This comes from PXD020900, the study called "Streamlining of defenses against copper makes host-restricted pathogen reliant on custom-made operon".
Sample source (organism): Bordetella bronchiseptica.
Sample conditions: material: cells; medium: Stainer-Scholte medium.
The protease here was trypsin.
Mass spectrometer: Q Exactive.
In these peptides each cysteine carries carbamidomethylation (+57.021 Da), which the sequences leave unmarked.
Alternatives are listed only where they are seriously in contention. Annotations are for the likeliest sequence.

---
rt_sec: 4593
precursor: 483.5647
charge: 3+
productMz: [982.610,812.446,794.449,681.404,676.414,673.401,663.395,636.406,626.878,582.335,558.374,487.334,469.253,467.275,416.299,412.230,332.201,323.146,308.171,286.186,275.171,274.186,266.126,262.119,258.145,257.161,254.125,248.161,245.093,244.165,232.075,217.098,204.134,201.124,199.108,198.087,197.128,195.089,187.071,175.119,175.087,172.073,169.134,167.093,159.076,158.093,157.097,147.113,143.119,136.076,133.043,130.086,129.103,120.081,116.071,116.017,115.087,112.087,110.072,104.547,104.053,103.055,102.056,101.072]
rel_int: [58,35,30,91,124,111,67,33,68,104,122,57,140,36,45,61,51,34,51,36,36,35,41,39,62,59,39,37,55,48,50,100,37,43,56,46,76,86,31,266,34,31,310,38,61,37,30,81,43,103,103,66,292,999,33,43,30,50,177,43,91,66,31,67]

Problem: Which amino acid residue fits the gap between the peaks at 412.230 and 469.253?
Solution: The residue matching the gap of 57.023 is glycine (G), residue mass 57.021.

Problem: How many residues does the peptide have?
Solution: Length: 13 residues.

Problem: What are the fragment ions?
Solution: 101.072 is imm Q, 104.053 is imm M, 110.072 is imm H, 120.081 is imm F, 129.103 is y(1)-H2O+, 130.086 is y(1)-NH3+, 133.043 is imm C(cam), 147.113 is y(1)+, 245.093 is b(2)-NH3+, 257.161 is y(2)-H2O+, 258.145 is y(2)-NH3+, 262.119 is b(2)+, 275.171 is y(2)+, 308.171 is internal-IGH, 323.146 is internal-GHQ, 412.230 is y(3)+, 469.253 is y(4)+, 582.335 is y(5)+, 681.404 is y(6)+, 812.446 is y(7)+

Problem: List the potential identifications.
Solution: FNGSACMVIGHQK 99%

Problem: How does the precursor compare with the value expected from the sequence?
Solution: Theory gives m/z 483.5640; the error is then +1.5 ppm.